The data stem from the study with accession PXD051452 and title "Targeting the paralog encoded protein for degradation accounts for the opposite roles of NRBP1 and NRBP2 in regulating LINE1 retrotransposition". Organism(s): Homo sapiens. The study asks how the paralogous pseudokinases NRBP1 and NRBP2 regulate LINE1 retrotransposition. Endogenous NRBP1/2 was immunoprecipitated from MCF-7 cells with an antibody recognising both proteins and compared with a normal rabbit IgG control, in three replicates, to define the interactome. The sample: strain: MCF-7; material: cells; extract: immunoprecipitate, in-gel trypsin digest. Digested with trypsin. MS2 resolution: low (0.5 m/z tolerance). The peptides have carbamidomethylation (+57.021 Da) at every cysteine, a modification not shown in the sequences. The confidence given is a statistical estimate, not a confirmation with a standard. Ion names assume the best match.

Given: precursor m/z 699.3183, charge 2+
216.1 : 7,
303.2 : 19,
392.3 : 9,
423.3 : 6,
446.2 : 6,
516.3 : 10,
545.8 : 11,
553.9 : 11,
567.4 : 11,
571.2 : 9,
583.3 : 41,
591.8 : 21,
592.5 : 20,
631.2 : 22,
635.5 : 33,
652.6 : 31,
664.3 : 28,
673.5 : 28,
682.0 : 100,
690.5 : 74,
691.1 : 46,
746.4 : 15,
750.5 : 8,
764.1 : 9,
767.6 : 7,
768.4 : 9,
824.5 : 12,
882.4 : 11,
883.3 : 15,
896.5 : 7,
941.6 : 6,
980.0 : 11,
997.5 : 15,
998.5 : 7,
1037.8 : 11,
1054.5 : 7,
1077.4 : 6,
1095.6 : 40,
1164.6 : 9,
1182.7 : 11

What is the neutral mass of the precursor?
1396.622 Da. Working: subtract the proton mass 1.00728 from the m/z, then multiply by 2.

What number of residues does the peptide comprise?
12 amino acid residues.

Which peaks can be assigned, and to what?
303.2 [y2 +RK], 652.6 [y5 +SFD], 767.6 [y6 +D], 882.4 [y7 +D], 997.5 [y8 +D], 1182.7 [y10 +GK], 591.8 [y10++], 216.1 [b2 +SQ], 516.3 [b5 +GKD], 631.2 [b6 +D], 746.4 [b7 +D], 1095.6 [b10 +SFD], 750.5 [y6-NH3], 1164.6 [y10-H2O], 1077.4 [b10-H2O], 690.5 [parent-H2O++], 998.5 [y8 isotope]

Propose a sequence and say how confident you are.
SQGKDDDSFDRK
Confidence in the match: 0.99

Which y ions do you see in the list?
y2, y5, y6, y7, y8 and y10.

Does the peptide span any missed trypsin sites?
The missed-cleavage count is 2, with no cut after K4 and R11.

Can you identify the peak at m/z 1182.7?
m/z 1182.7 is due to y10, that is, the last 10 residues (GKDDDSFDRK), charge 1+.

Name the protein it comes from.
Melanophilin (MLPH, Q9BV36), residues 557 to 568.